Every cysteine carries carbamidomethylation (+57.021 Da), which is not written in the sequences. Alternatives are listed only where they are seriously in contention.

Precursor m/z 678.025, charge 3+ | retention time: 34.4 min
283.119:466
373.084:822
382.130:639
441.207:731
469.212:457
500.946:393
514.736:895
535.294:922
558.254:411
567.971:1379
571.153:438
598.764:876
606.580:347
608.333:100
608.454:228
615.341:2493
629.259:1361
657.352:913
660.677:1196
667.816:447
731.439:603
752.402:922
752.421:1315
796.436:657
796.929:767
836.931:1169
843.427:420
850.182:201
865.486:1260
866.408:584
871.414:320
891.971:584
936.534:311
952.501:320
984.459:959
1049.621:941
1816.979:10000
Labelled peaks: 615.341 (y6), 752.402 (y7 +H), 865.486 (y8 +L), 936.534 (y9 +A), 1049.621 (y10 +L), 796.436 (y14++), 1816.979 (y16 +PQ), 441.207 (b5)
Candidates, best first:
1) SGAPQQDLWLALHPNVASK, fairly confident
Molecular formula: C91H142N26O27
Calculated monoisotopic mass: 2031.0538 Da
Matched intensity: 47%
Bond coverage: 7 of 18

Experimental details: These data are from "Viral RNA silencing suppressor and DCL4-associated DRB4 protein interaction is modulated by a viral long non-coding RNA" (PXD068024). The sample was obtained from Nicotiana benthamiana. Proteolytic enzyme: trypsin.